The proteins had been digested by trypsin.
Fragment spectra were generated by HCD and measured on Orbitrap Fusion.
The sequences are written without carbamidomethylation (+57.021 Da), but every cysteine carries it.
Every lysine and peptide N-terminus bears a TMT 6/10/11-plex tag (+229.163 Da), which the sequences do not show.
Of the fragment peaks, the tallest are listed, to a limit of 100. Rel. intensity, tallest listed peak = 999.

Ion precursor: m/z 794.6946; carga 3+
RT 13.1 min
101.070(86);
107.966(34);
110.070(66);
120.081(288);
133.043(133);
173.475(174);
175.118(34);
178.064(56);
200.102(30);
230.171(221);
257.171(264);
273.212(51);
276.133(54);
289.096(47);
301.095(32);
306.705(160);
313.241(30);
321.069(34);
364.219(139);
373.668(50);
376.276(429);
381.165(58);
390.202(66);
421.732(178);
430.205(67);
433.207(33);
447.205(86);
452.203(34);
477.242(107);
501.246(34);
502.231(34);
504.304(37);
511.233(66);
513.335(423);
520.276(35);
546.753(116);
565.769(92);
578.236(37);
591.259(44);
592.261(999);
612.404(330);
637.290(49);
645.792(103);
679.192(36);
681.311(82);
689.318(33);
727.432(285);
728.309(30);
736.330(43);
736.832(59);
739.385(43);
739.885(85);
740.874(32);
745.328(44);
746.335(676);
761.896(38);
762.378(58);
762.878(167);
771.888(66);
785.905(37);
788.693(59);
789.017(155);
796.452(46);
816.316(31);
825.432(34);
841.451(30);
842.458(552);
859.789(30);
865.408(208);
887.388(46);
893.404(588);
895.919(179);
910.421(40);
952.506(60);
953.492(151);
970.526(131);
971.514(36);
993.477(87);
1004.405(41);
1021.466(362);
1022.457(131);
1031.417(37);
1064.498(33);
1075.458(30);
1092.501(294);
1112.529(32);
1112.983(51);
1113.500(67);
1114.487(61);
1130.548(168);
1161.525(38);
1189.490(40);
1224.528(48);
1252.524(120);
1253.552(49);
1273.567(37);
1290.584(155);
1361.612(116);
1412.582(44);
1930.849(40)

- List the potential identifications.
  CSDPGFQACCQN(+0.98)DVHK
Probability correct: 99%

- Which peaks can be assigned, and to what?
  b_3 (592.26); b_5 (746.34); b_6 (893.40); y_5 (842.46); y_1 (376.28); y_2 (513.34); b_7 (1021.47); y_3 (612.40); b_8 (1092.50); imm(F) (120.08); y_4 (727.43); y_2++ (257.17); whole tag (230.17); a_6 (865.41); y_13++ (895.92); y_5++ (421.73); y_7 (1130.55); y_3++ (306.71); y_8 (1290.58); parent-NH3+++ (789.02); y_6-NH3 (953.49); y_4++ (364.22); imm(C(cam)) (133.04); b_9 (1252.52); y_9 (1361.61); y_8++ (645.79); imm(Q) (101.07); y_9++ (681.31); imm(H) (110.07); b_1 (390.20); y_6-H2O (952.51); y_10-NH3++ (736.83); parent-H2O+++ (788.69); int. FQ (276.13); a_9 (1224.53); int. CQ (289.10); y_10-H2O++ (736.33); y_5-NH3 (825.43); int. CC (321.07); int. PGFQA (501.25); a_8 (1064.50); b_4 (689.32); y_7-H2O (1112.53); int. QA (200.10)

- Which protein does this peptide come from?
  Pherophorin domain-containing protein (CHLRE_24g755997v5, A0A2K3CN56), residues 123 to 138.

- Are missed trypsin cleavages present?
  No site was missed.

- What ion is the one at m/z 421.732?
  The signal at m/z 421.732 is annotated y_5++: the last 5 residues (NDVHK), charge 2+.

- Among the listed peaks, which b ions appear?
  b1, b3, b4, b5, b6, b7, b8 and b9.